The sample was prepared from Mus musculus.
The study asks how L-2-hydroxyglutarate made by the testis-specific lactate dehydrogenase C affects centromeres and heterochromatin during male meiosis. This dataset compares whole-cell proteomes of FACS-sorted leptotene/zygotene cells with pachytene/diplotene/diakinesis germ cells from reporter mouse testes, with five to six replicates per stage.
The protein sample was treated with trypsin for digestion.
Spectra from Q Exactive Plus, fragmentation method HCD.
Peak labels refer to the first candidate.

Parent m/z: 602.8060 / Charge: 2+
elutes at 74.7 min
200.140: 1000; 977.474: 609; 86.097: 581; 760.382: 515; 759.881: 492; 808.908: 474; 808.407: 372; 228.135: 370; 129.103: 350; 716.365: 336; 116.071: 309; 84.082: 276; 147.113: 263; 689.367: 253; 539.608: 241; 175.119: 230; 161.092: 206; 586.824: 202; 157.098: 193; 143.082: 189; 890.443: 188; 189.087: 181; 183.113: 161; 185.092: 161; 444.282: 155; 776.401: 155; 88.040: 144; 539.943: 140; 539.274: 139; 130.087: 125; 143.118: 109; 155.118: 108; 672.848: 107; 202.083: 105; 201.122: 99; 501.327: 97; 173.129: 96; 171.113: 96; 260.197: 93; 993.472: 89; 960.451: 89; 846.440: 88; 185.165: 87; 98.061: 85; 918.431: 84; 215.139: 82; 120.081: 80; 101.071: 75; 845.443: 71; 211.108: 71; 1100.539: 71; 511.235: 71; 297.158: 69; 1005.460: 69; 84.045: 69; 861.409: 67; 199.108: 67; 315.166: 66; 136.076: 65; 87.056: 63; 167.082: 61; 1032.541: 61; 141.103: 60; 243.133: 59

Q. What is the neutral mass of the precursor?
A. 1203.597 Da, calculated as (m/z − 1.00728) × 2.

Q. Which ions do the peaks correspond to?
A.
m/z 84.082: imm(K-NH3)
m/z 86.097: imm(L/I)
m/z 87.056: a1
m/z 129.103: y1-H2O
m/z 130.087: y1-NH3
m/z 147.113: y1
m/z 200.140: a2
m/z 211.108: b2-NH3
m/z 228.135: b2
m/z 260.197: y2
m/z 297.158: b3-H2O
m/z 315.166: b3
m/z 689.367: y6
m/z 776.401: y7
m/z 890.443: y8
m/z 960.451: y9-NH3
m/z 977.474: y9

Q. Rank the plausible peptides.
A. NLSNSPNSMIK
Confidence in the match: 99%

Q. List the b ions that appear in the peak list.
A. b2 and b3.

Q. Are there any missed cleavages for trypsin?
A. None were missed.

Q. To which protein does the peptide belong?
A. Activating transcription factor 7-interacting protein 2 (Atf7ip2, Q3UL97), residues 253 to 263.